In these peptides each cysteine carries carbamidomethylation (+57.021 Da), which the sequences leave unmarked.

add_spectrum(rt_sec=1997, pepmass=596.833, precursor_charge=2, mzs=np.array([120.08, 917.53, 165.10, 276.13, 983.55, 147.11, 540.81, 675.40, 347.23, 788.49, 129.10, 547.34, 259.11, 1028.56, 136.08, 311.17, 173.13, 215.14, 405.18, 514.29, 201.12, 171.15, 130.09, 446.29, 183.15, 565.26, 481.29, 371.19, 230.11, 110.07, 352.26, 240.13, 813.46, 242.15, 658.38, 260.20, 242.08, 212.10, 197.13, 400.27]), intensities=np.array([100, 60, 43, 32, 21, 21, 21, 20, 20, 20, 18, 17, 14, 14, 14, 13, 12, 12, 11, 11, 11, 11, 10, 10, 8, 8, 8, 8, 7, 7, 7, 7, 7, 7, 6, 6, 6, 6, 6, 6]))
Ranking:
1) FQELQTVSIK	99%
Share of listed intensity explained: 66% | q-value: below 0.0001 | From protein: DNA-directed RNA polymerase I subunit RPA135 (RPA135, P22138) | Neutral mass: 1191.651 Da | Residues whose order the peaks leave open: F1-Q2
Fragment annotation: immonium F at 120.08, y1-H2O at 129.10, y1-NH3 at 130.09, y1 at 147.11, int. TV-CO at 173.13, int. TV at 201.12, int. QT-H2O at 212.10, int. QT at 230.11, int. LQ at 242.15, b2-NH3 at 259.11, y2 at 260.20, b2 at 276.13, y3 at 347.23, int. QEL at 371.19, b3 at 405.18, y4 at 446.29, y9-H2O²⁺ at 514.29, y5 at 547.34, y6-NH3 at 658.38, y6 at 675.40, y7 at 788.49, y8 at 917.53

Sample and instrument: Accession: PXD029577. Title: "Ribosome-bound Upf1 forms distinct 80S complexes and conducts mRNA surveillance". In terms of species, the sample is from Saccharomyces cerevisiae. Proteins were cut into peptides with trypsin.